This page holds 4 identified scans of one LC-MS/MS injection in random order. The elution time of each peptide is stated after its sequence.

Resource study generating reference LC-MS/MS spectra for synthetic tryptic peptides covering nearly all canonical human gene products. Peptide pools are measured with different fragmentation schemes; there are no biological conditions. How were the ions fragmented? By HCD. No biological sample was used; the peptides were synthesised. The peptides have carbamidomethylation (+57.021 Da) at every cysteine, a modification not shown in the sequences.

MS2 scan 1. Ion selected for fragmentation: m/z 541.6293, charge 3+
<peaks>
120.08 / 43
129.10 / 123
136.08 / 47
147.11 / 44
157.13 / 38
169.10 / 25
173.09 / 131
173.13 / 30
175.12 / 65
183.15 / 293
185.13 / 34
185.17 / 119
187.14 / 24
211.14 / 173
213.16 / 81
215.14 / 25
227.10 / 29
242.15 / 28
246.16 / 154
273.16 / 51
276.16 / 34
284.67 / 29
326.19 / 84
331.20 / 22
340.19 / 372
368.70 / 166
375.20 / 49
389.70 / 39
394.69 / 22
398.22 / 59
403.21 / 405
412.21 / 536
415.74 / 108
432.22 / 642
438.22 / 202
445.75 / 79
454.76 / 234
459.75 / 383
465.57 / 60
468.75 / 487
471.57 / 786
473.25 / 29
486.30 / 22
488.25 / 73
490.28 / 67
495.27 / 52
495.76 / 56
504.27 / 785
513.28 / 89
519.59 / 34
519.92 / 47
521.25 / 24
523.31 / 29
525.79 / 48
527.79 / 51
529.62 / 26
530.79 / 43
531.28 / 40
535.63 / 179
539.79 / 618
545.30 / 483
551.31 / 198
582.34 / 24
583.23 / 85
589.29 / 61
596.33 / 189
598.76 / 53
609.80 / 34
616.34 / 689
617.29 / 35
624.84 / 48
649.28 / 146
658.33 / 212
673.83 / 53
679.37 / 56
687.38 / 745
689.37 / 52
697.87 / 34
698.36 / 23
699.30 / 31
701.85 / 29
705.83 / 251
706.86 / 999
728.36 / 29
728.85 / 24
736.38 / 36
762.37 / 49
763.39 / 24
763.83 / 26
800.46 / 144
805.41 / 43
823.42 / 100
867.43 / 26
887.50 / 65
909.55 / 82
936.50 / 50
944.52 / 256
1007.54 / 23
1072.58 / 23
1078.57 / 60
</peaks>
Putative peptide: GRSHLQGSLAALGEAR
Estimated confidence: 99%
Competing matches: none close
Marked peaks: 157.13 internal-LA-CO; 175.12 y1; 185.13 internal-LA; 242.15 internal-LQ; 246.16 y2; 273.16 y5^2; 276.16 b5^2; 340.19 b6^2; 368.70 b7^2; 375.20 y3; 403.21 b8-H2O^2; 412.21 b8^2; 432.22 y4; 438.22 b4; 459.75 b9-H2O^2; 468.75 b9^2; 495.27 b10-H2O^2; 495.76 b10-NH3^2; 504.27 b10^2; 523.31 a5; 527.79 y11-H2O^2; 530.79 b11-H2O^2; 531.28 b11-NH3^2; 535.63 precursor-H2O^3; 539.79 b11^2; 545.30 y5; 551.31 b5; 596.33 b12^2; 616.34 y6; 624.84 b13^2; 679.37 b6; 687.38 y7; 736.38 b7; 800.46 y8; 805.41 b8-H2O; 823.42 b8; 887.50 y9; 936.50 b9; 944.52 y10; 1007.54 b10; 1072.58 y11; 1078.57 b11
Eluted at 27.2 min

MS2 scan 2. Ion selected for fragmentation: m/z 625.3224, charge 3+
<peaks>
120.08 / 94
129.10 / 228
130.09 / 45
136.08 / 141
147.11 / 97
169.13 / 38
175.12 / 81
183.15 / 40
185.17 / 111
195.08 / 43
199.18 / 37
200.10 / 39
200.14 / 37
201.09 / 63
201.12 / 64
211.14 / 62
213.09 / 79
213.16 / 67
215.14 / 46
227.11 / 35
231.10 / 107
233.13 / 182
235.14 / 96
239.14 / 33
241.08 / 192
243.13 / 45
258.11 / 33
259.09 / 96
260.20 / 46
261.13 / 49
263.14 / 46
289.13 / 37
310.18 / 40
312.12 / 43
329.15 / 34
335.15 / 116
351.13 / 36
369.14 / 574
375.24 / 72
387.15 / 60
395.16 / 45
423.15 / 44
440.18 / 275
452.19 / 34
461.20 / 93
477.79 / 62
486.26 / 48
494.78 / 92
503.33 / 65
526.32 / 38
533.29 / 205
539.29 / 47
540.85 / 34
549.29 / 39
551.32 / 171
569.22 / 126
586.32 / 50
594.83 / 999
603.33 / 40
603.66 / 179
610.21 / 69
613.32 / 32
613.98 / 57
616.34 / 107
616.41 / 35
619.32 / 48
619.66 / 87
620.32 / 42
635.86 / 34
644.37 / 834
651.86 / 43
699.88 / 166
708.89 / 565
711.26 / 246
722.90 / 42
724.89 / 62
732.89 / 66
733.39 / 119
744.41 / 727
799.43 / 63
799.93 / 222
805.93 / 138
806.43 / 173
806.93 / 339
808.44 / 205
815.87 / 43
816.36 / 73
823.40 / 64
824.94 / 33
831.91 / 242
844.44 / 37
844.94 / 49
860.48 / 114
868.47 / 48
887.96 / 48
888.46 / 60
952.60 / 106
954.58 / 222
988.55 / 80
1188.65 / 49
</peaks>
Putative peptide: EEQAEVSLQDEIKSLR
Estimated confidence: 99%
Competing matches: none close
Marked peaks: 175.12 y1; 200.10 internal-QA; 201.09 internal-AE; 201.12 internal-SL; 215.14 internal-EI-CO; 231.10 a2; 241.08 b2-H2O; 243.13 internal-EI; 258.11 internal-EQ; 259.09 b2; 329.15 internal-EQA; 369.14 b3-H2O; 375.24 y3; 387.15 b3; 440.18 b4-H2O; 486.26 y8-NH3^2; 494.78 y8^2; 503.33 y4; 539.29 y14^3; 551.32 y9^2; 569.22 b5-H2O; 586.32 y10-NH3^2; 594.83 y10^2; 616.41 y5; 619.32 precursor-H2O^3; 619.66 precursor-H2O^3 isotope; 635.86 y11-NH3^2; 644.37 y11^2; 699.88 y12-H2O^2; 708.89 y12^2; 744.41 y13^2; 799.43 y14-H2O^2; 799.93 y14-NH3^2; 808.44 y14^2; 860.48 y7; 988.55 y8; 1188.65 y10
Eluted at 40.5 min

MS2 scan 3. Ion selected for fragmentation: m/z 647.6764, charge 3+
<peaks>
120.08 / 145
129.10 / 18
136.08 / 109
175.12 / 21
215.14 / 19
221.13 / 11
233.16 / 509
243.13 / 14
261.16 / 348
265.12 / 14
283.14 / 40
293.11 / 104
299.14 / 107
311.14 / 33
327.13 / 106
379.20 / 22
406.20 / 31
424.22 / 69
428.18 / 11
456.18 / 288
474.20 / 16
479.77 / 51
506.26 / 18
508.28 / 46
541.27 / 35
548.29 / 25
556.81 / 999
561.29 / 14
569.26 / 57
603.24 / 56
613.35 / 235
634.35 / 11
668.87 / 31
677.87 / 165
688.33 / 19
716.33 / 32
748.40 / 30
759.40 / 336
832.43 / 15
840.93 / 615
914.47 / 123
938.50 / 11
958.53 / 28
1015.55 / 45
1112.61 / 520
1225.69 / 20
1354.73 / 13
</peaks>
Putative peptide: IFYYEIPGPINKTTER
Estimated confidence: 99%
Competing matches: none close
Marked peaks: 120.08 imm. F; 136.08 imm. Y; 175.12 y1; 215.14 internal-EI-CO; 233.16 a2; 243.13 internal-EI; 261.16 b2; 265.12 internal-YE-CO; 283.14 internal-FY-CO; 293.11 internal-YE; 299.14 internal-YY-CO; 311.14 internal-FY; 327.13 internal-YY; 406.20 internal-YEI; 424.22 b3; 456.18 internal-YYE; 474.20 internal-FYY; 479.77 y8^2; 506.26 y4; 508.28 y9^2; 548.29 y10-NH3^2; 556.81 y10^2; 569.26 internal-YYEI; 603.24 internal-FYYE; 613.35 y11^2; 634.35 y5; 668.87 y12-H2O^2; 677.87 y12^2; 688.33 a5; 716.33 b5; 748.40 y6; 759.40 y13^2; 832.43 y14-NH3^2; 840.93 y14^2; 914.47 y15^2; 958.53 y8; 1015.55 y9; 1112.61 y10; 1225.69 y11; 1354.73 y12
Eluted at 40.3 min

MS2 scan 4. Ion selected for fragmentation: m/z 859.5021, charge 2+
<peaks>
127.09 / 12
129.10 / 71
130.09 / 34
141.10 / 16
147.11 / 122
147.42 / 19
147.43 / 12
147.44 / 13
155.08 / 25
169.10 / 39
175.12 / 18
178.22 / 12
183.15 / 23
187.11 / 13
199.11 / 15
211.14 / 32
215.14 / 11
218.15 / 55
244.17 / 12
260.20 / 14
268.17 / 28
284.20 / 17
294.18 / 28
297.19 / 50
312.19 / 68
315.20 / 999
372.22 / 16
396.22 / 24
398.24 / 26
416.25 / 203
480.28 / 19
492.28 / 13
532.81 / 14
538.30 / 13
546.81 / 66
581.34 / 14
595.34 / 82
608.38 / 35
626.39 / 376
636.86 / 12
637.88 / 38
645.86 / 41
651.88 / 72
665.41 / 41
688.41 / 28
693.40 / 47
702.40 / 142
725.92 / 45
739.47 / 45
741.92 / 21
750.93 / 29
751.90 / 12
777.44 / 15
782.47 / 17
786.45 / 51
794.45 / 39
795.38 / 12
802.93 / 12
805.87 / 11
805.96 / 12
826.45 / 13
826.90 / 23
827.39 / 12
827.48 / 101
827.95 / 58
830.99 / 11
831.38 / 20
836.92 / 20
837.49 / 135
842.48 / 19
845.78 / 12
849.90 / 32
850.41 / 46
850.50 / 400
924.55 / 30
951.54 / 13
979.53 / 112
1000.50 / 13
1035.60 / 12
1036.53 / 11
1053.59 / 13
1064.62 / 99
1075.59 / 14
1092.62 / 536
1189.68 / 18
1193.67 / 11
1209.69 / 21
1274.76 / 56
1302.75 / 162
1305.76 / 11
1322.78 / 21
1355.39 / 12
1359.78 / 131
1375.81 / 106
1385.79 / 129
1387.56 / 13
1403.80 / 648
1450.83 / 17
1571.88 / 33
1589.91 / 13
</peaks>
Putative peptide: GPIQLREGQLPLTPAK
Estimated confidence: 99%
Competing matches: none close
Marked peaks: 127.09 a2; 129.10 y1-H2O; 130.09 y1-NH3; 141.10 internal-PA-CO; 147.11 y1; 155.08 b2; 169.10 internal-PA; 183.15 internal-PI-CO; 199.11 internal-TP; 211.14 internal-PI; 215.14 internal-LT; 218.15 y2; 268.17 b3; 294.18 internal-PLT-H2O; 297.19 y3-H2O; 312.19 internal-PLT; 315.20 y3; 396.22 b4; 398.24 y4-H2O; 416.25 y4; 480.28 internal-PLTPA; 492.28 b5-NH3; 538.30 b10-NH3^2; 546.81 b10^2; 595.34 b11^2; 608.38 y6-H2O; 626.39 y6; 651.88 b12^2; 665.41 b6; 693.40 b13-H2O^2; 702.40 b13^2; 725.92 y13^2; 739.47 y7; 741.92 b14-H2O^2; 750.93 b14^2; 777.44 b15-H2O^2; 782.47 y14^2; 786.45 b15^2; 794.45 b7; 830.99 y15^2; 850.50 precursor-H2O^2; 924.55 y9; 951.54 a9; 979.53 b9; 1053.59 y10; 1064.62 a10; 1075.59 b10-NH3; 1092.62 b10; 1189.68 b11; 1209.69 y11; 1274.76 a12; 1302.75 b12; 1305.76 y12-NH3; 1322.78 y12; 1375.81 a13; 1385.79 b13-H2O; 1403.80 b13; 1450.83 y13; 1571.88 b15
Eluted at 36.9 min